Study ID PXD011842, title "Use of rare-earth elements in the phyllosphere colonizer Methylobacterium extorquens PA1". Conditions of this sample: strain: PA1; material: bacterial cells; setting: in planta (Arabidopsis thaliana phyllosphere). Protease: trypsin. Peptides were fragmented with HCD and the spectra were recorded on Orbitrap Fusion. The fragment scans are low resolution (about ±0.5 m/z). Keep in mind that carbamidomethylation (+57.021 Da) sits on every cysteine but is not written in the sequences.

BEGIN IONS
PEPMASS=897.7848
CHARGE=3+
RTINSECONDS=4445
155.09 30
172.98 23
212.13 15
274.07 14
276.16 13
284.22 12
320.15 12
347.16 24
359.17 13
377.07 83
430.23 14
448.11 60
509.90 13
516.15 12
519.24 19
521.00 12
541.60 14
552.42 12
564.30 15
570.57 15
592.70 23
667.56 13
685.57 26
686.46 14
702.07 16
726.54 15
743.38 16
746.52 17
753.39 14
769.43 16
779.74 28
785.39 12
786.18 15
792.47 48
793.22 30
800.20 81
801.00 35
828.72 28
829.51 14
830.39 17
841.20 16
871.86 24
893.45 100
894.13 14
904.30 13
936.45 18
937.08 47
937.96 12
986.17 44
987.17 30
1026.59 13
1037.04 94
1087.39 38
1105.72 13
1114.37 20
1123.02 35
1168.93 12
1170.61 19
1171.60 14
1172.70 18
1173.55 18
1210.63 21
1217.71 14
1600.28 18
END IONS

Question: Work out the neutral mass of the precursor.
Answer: By the relation M = (m/z − 1.00728) × 3, M is 2690.333 Da.

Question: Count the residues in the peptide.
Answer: Length: 27 residues.

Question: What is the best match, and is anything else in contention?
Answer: (+43.01)-EFGAATTVSWPVGQGGKGNEGVTATVK (prob. 0.90)

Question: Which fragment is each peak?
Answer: 347.16 y3, 519.24 y5, 552.42 y11^2, 1217.71 y13, 702.07 y15^2, 800.20 y17^2, 893.45 y18^2, 936.45 y19^2, 986.17 y20^2, 1123.02 y23^2, 172.98 b1, 320.15 b2, 377.07 b3, 448.11 b4, 359.17 b3-H2O, 1087.39 y22^2 or b22^2